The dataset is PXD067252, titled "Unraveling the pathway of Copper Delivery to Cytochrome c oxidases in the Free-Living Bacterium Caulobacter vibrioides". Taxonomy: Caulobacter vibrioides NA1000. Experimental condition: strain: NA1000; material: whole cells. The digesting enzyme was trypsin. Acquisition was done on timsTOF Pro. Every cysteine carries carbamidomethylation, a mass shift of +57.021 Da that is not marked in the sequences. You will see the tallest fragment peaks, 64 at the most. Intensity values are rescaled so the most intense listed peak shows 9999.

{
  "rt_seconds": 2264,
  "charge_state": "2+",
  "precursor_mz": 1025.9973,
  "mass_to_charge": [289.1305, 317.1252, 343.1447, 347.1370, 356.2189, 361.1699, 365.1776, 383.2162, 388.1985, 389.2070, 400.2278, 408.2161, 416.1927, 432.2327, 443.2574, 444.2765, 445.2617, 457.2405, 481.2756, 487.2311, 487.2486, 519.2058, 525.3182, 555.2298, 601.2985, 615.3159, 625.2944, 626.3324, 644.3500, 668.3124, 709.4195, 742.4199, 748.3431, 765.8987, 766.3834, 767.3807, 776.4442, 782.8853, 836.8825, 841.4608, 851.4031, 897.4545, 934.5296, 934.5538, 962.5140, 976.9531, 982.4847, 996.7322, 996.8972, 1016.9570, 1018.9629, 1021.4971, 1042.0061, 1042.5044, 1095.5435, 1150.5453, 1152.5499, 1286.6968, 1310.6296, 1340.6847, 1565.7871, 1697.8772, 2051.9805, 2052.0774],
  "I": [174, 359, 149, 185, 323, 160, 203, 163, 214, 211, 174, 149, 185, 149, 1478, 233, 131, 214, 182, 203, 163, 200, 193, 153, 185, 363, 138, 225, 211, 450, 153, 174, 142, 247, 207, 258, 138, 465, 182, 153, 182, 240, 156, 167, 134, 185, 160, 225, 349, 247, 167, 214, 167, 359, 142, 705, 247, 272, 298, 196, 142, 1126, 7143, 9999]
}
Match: VCGVAPEGLWMHVGDPQAK
Estimated confidence: probable, 90%
Elemental formula: C90H139N25O26S2
Calculated mass: 2049.9765 Da
Intensity explained: 13%
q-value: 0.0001
Source protein: N-acetylmuramate alpha-1-phosphate uridylyltransferase (murU, Q9A2M1)
Organism: Caulobacter vibrioides
Observed mass: 2049.980 Da
Residues the ladder does not order: V1-G3, P6-W10, M11-V13, G14-D15, P16-K19
Peak annotations: y4 at 443.26 | y6 at 615.32 | y9 at 982.48 | y14++ at 782.89 | b3 at 317.13 | b4 at 416.19 | b5 at 487.23 | y10-H2O at 1150.55 | a3 at 289.13 | a4 at 388.20